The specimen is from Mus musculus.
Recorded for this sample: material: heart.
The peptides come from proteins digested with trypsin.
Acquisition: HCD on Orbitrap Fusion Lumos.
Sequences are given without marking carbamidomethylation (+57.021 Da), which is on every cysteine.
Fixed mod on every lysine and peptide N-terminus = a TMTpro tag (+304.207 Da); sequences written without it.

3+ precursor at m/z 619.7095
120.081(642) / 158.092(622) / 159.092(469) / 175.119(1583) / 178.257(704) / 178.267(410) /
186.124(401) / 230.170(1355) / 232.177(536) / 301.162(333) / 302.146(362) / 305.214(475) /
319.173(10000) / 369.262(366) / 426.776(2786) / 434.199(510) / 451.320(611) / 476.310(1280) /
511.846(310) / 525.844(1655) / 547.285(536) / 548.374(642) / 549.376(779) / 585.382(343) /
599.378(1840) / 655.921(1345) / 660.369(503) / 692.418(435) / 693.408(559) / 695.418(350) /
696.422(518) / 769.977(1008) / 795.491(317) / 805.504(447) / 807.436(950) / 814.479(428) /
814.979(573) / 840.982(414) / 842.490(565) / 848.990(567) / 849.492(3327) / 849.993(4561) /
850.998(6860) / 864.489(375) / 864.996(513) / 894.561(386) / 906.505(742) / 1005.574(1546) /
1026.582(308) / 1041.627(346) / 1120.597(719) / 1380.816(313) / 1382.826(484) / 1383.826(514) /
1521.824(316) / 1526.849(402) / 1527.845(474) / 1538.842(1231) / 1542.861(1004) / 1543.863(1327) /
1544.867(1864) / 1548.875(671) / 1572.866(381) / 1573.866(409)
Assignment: KDVVFLIDGSR, 0.99
Modified residues: only the fixed ones | Calculated mass: 1856.1017 Da | Precursor error: +2.7 ppm | Bonds covered: 9 of 10 | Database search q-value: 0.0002 | Protein match: Collagen alpha-3(VI) chain (Col6a3, E9PWQ3) | Protein's organism: Mus musculus | Measured neutral mass: 1856.107 Da | Residues the ladder does not order: G9-S10
Peaks accounted for:
120.081,Imm-F
158.092,y1-NH3
175.119,y1
301.162,y3-H2O
302.146,y3-NH3
305.214,whole tag
319.173,y3
369.262,b1++
426.776,b2++
434.199,y4
476.310,b3++
525.844,b4++
547.285,y5
599.378,b5++
655.921,b6++
660.369,y6
769.977,b8++
807.436,y7
906.505,y8
1005.574,y9
1120.597,y10